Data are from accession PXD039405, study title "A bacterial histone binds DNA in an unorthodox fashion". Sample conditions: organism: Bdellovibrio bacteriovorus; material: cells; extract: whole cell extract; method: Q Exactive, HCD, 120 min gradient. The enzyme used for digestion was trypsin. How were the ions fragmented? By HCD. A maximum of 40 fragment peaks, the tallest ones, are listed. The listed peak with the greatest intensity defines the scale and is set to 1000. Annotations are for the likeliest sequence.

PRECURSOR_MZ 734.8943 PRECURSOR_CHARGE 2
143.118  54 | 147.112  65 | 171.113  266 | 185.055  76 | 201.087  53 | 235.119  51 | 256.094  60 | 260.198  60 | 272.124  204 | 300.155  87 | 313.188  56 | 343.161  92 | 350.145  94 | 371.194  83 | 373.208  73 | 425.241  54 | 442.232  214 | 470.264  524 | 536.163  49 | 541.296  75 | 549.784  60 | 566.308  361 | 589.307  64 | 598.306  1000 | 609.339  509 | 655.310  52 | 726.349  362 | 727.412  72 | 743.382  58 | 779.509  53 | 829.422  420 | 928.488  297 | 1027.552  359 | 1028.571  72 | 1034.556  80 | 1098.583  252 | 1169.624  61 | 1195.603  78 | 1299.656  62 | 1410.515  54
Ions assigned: 147.112 is y1 +K, 260.198 is y2 +I, 609.339 is y5 +PHD, 829.422 is y7 +GY, 928.488 is y8 +V, 1027.552 is y9 +V, 1098.583 is y10 +A, 1169.624 is y11 +A, 171.113 is b2 +VA, 300.155 is b3 +E, 371.194 is b4 +A, 442.232 is b5 +A, 541.296 is b6 +V, 143.118 is a2, 201.087 is int AE, 235.119 is int PH, 272.124 is int AEA, 343.161 is int AEAA, 350.145 is int PHD
Candidate peptides: {"VAEAAVVGYPHDIK": "near certain, 99%"}
Molecular formula: C67H105N17O20
Calculated monoisotopic mass: 1467.7722 Da
Protein: Acetyl-coenzyme A synthetase (acsA, Q6MNF1)
Location: 539-552
Observed mass: 1467.774 Da
Residues the ladder does not order: V1-A2, G8-Y9, P10-D12